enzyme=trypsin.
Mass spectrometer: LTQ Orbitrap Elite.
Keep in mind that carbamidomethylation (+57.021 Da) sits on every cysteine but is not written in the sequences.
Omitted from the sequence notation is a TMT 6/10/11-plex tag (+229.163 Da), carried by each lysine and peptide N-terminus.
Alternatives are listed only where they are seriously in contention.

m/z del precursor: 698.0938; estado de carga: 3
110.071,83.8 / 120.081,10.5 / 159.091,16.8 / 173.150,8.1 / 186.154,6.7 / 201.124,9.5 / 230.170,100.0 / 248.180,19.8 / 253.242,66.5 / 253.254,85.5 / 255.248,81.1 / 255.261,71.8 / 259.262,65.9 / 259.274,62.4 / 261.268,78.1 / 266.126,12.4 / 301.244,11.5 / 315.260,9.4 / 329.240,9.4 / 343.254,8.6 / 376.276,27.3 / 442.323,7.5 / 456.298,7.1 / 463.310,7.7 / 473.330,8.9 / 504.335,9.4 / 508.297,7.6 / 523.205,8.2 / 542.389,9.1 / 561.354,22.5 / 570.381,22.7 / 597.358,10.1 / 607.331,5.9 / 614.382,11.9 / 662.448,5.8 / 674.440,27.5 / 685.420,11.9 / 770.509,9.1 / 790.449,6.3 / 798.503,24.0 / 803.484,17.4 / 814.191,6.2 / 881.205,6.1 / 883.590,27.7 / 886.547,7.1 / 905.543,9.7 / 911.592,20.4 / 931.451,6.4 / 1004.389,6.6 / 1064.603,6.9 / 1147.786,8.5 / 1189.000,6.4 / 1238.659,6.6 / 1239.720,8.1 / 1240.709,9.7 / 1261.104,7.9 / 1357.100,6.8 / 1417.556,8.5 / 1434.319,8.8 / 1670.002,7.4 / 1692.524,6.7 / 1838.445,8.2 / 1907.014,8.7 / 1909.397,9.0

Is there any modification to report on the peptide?
No, none.

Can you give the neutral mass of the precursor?
In daltons, 2091.260, from (m/z − 1.00728) × 3.

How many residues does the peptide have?
It contains 14 residues.

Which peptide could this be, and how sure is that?
RIDALLHQIELGQK (confidence 98%)

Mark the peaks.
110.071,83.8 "immonium H" / 120.081,10.5 "?" / 159.091,16.8 "?" / 173.150,8.1 "?" / 186.154,6.7 "?" / 201.124,9.5 "?" / 230.170,100.0 "intact tag" / 248.180,19.8 "?" / 253.242,66.5 "?" / 253.254,85.5 "?" / 255.248,81.1 "?" / 255.261,71.8 "?" / 259.262,65.9 "?" / 259.274,62.4 "?" / 261.268,78.1 "?" / 266.126,12.4 "?" / 301.244,11.5 "?" / 315.260,9.4 "?" / 329.240,9.4 "?" / 343.254,8.6 "?" / 376.276,27.3 "y1" / 442.323,7.5 "?" / 456.298,7.1 "b6(2+)" / 463.310,7.7 "?" / 473.330,8.9 "?" / 504.335,9.4 "y2" / 508.297,7.6 "?" / 523.205,8.2 "?" / 542.389,9.1 "?" / 561.354,22.5 "y3" / 570.381,22.7 "?" / 597.358,10.1 "b3-17" / 607.331,5.9 "?" / 614.382,11.9 "b3" / 662.448,5.8 "?" / 674.440,27.5 "y4" / 685.420,11.9 "b4" / 770.509,9.1 "a5" / 790.449,6.3 "?" / 798.503,24.0 "b5" / 803.484,17.4 "y5" / 814.191,6.2 "?" / 881.205,6.1 "?" / 883.590,27.7 "a6" / 886.547,7.1 "?" / 905.543,9.7 "?" / 911.592,20.4 "b6" / 931.451,6.4 "?" / 1004.389,6.6 "?" / 1064.603,6.9 "?" / 1147.786,8.5 "?" / 1189.000,6.4 "?" / 1238.659,6.6 "?" / 1239.720,8.1 "?" / 1240.709,9.7 "?" / 1261.104,7.9 "?" / 1357.100,6.8 "?" / 1417.556,8.5 "?" / 1434.319,8.8 "?" / 1670.002,7.4 "?" / 1692.524,6.7 "?" / 1838.445,8.2 "?" / 1907.014,8.7 "?" / 1909.397,9.0 "?"

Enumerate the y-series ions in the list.
y1, y2, y3, y4 and y5.

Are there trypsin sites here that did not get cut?
missed=1; after R1.

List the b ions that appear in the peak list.
b3, b4, b5 and b6.